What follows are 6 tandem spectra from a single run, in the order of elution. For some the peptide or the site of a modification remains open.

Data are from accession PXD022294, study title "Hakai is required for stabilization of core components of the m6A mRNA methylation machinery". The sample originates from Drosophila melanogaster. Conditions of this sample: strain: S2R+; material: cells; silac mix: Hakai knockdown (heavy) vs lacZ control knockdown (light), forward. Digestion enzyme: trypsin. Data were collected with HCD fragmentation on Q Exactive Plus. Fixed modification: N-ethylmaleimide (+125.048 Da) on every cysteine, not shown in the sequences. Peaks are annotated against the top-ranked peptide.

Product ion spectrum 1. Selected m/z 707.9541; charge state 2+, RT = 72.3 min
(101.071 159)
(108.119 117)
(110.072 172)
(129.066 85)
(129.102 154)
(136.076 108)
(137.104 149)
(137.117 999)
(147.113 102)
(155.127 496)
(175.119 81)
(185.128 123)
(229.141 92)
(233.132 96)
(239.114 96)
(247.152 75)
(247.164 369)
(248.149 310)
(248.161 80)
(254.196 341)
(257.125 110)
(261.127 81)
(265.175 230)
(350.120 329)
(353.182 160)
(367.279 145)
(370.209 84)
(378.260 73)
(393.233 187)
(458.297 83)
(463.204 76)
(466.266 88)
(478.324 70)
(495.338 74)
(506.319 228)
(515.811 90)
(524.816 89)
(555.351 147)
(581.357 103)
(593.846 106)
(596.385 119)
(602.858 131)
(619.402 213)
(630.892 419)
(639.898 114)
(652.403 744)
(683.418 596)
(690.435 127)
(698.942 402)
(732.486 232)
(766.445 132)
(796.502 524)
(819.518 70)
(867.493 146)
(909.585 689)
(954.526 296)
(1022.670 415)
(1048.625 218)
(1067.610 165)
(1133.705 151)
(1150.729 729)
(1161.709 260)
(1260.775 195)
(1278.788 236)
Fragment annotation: imm(Q) = 101.071; y1-H2O = 137.117; y1 = 155.127; b2-H2O = 247.164; b2-NH3 = 248.149; y2 = 254.196; internal QQ = 257.125; b2 = 265.175; y3 = 367.279; internal QQI = 370.209; b3 = 393.233; a4 = 478.324; y4 = 495.338; b4 = 506.319; b9-H2O²⁺ = 515.811; b9²⁺ = 524.816; b10²⁺ = 581.357; y5 = 596.385; b5 = 619.402; b11²⁺ = 630.892; y11²⁺ = 639.898; y6 = 683.418; prec-H2O²⁺ = 698.942; b6 = 732.486; y7 = 796.502; b7 = 819.518; y8 = 909.585; y9 = 1022.670; b9 = 1048.625; y10-NH3 = 1133.705; y10 = 1150.729; b10 = 1161.709; b11 = 1260.775; y11 = 1278.788
Top hit: K[+8.0142]QQILLSTQLVK[+8.0142] [99%]
Modifications: a heavy SILAC label on K1 and a heavy SILAC label on K12; Formula: C51[13C]12H115N13[15N]4O18; Precursor mass error: +3.3 ppm; Matched intensity: 69%; Residues the ladder does not order: none

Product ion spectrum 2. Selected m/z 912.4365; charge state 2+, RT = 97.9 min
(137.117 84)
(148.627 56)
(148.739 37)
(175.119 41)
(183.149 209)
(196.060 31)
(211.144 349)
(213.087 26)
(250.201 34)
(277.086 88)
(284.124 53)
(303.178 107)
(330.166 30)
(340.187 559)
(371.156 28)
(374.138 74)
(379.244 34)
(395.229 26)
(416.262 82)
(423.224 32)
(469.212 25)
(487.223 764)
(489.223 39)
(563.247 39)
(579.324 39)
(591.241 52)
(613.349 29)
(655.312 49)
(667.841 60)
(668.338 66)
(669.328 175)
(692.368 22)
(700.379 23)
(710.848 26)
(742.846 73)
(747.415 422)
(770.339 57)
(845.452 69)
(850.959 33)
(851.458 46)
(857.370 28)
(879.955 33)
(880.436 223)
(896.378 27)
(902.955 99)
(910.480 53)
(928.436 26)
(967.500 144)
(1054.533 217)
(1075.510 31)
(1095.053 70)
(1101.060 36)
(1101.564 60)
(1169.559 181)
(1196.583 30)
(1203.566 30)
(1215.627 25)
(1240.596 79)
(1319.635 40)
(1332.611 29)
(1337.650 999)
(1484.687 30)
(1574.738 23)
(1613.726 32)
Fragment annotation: y1 = 175.119; a2 = 183.149; b2 = 211.144; internal EM[+15.9949] = 277.086; internal PAD = 284.124; y3 = 303.178; b3 = 340.187; internal PADS = 371.156; internal EM[+15.9949]P = 374.138; y4 = 416.262; b4-CH4SO = 423.224; b4-H2O = 469.212; b4 = 487.223; y5 = 579.324; internal PADSGY = 591.241; b6 = 655.312; y13²⁺ = 669.328; y14-CH4SO²⁺ = 710.848; y14²⁺ = 742.846; y7 = 747.415; b7 = 770.339; b8 = 857.370; prec-CH4SO²⁺ = 880.436; b9-H2O = 896.378; y8 = 910.480; y9 = 967.500; y10 = 1054.533; y11 = 1169.559; y12 = 1240.596; y13-H2O = 1319.635; y13 = 1337.650; y14 = 1484.687; y15 = 1613.726
Top hit: [+26.0157]-LAEM[+15.9949]PADSGYPAYLGAR [90%]
Modifications: an acetaldehyde adduct on the N-terminus and oxidation on M4; Precursor mass error: +1.3 ppm; Matched intensity: 81%; Residues the ladder does not order: L1-A2, P11-A12, G15-A16

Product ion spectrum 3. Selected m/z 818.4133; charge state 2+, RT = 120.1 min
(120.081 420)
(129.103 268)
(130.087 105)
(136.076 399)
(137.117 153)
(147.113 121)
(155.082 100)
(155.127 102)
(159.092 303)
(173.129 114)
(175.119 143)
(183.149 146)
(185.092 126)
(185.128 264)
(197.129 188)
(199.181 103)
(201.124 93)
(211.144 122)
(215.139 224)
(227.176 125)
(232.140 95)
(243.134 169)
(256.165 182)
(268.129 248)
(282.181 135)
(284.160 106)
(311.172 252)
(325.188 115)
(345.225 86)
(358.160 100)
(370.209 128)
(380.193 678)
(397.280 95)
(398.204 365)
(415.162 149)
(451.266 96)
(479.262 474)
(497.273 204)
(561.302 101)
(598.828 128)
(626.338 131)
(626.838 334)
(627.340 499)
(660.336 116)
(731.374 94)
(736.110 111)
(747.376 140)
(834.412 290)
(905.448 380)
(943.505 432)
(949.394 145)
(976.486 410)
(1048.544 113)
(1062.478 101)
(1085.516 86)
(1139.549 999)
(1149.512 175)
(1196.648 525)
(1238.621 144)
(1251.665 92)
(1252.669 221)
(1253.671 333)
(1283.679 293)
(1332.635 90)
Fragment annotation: imm(Y) = 136.076; imm(W) = 159.092; y1 = 175.119; b2 = 197.129; internal EL-CO = 215.139; y2 = 232.140; internal EL = 243.134; b3 = 311.172; y3 = 345.225; a4 = 370.209; b4-H2O = 380.193; b4 = 398.204; b5-H2O = 479.262; b5 = 497.273; y5 = 561.302; b6 = 660.336; b7 = 731.374; y6 = 747.376; y7 = 834.412; y8 = 905.448; y9 = 976.486; y10 = 1139.549; y11 = 1238.621
Top hit: [+26.0157]-LGNSVYAASWSELGR [90%]
Modifications: an acetaldehyde adduct on the N-terminus; Precursor mass error: +4.1 ppm; Matched intensity: 46%; Residues the ladder does not order: L1-G2, S11-E12

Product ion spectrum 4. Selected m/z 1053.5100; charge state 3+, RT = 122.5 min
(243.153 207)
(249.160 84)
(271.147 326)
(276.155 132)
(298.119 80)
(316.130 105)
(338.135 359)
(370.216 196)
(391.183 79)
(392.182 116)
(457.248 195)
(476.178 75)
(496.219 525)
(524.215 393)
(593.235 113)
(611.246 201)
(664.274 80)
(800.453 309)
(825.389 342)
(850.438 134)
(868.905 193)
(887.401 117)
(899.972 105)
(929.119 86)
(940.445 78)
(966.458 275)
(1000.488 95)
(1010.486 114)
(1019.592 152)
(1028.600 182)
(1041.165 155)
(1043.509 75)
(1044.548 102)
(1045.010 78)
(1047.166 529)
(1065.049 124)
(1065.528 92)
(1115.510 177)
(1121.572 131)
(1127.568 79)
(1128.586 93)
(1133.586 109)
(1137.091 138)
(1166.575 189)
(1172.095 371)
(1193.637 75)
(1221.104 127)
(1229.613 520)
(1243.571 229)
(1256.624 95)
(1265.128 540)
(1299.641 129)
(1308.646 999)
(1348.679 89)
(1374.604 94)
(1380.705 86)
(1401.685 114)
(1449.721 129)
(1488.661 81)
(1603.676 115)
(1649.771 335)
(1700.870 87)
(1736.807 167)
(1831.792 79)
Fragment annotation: y2 = 276.155; internal EW-H2O = 298.119; internal EW = 316.130; b3-H2O = 338.135; y3 = 391.183; b4-H2O = 524.215; b5-H2O = 611.246; y7 = 800.453; y15²⁺ = 850.438; y16²⁺ = 899.972; prec-H2O³⁺ = 1047.166; y20²⁺ = 1121.572; y10 = 1133.586; y21²⁺ = 1172.095; y22-NH3²⁺ = 1221.104; y22²⁺ = 1229.613; y23-NH3²⁺ = 1256.624; y23²⁺ = 1265.128; y24-H2O²⁺ = 1299.641; y24²⁺ = 1308.646; y12 = 1348.679; y25²⁺ = 1401.685; y13 = 1449.721
Top hit: EPEWSADTNSEIVHLTSQGFEPALKDEK with an M+1 precursor [99%]
Modifications: none; Formula: C138H209N35O50; Matched intensity: 48%; Residues the ladder does not order: E1-E3, N9-I12, H14-L15, S17-Q18, G19-E21, P22-K25, E27-K28

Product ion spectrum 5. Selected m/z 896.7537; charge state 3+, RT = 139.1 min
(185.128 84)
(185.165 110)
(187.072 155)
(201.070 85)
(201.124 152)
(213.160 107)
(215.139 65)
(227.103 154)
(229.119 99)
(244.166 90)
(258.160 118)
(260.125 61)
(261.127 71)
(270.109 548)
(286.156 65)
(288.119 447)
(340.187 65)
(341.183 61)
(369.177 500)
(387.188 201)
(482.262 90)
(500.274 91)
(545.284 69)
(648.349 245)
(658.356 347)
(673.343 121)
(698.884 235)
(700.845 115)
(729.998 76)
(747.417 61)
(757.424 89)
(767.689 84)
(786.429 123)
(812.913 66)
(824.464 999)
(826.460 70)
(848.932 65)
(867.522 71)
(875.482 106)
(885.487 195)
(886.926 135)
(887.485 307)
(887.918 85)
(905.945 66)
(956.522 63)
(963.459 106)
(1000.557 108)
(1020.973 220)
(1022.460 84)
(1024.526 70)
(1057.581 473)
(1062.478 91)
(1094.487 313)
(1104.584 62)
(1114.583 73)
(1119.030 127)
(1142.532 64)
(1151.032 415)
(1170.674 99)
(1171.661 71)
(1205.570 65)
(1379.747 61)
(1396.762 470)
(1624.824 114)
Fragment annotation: internal VL-CO = 185.165; b2 = 187.072; internal TV = 201.124; internal VL = 213.160; internal IT = 215.139; internal PE = 227.103; a3 = 260.125; internal LM[+15.9949] = 261.127; b3-H2O = 270.109; b3 = 288.119; internal PEL = 340.187; b4-H2O = 369.177; b4 = 387.188; b5-H2O = 482.262; b5 = 500.274; y4 = 545.284; y5 = 673.343; y12²⁺ = 698.884; y6 = 786.429; y13²⁺ = 812.913; y15²⁺ = 905.945; y16²⁺ = 963.459; y8 = 1000.557; y17²⁺ = 1020.973; y9 = 1057.581; y18²⁺ = 1094.487; y19-CH4SO²⁺ = 1119.030; y19²⁺ = 1151.032; y10 = 1170.674; y12-NH3 = 1379.747; y12 = 1396.762; y13 = 1624.824
Top hit: DATVLM[+15.9949]DDDACPELGITLQNHFK with an M+1 precursor [99%]
Modifications: oxidation on M6; Formula: C115H179N29O41S2; Matched intensity: 58%; Residues the ladder does not order: D1-A2, D9-A10, P12-E13, I16-T17, N20-K23

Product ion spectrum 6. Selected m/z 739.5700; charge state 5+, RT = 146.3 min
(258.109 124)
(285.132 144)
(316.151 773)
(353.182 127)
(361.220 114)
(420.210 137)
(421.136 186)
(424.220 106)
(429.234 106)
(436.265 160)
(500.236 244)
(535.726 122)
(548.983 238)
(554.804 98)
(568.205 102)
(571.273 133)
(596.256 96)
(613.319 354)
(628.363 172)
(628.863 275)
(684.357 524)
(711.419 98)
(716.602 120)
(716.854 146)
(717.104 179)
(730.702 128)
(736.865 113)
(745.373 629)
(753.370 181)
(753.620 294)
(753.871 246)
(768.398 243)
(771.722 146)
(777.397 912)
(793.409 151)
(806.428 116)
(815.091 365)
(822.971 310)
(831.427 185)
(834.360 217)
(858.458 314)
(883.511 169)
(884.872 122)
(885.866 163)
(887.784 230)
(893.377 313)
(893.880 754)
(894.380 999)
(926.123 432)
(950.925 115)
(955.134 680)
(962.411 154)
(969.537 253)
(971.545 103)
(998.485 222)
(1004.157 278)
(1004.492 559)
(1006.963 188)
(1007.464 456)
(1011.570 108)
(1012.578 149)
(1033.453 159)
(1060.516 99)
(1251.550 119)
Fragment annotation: y3-NH3 = 316.151; y4 = 420.210; internal SDW[+31.9898] = 421.136; b4 = 500.236; y10²⁺ = 554.804; internal FSDW[+31.9898] = 568.205; b5 = 613.319; b6 = 684.357; y7 = 745.373; y21³⁺ = 777.397; y22³⁺ = 815.091; b7 = 831.427; y8 = 858.458; y23³⁺ = 887.784; y24³⁺ = 926.123; y25³⁺ = 955.134; y9 = 971.545; y26³⁺ = 1004.157; y26³⁺ M+1 = 1004.492; b10 = 1251.550
Top hit: LEEQLAFSDW[+31.9898]INSNLGHDKDLQHLLPIDSEGK [35%]; else something unlisted [65%]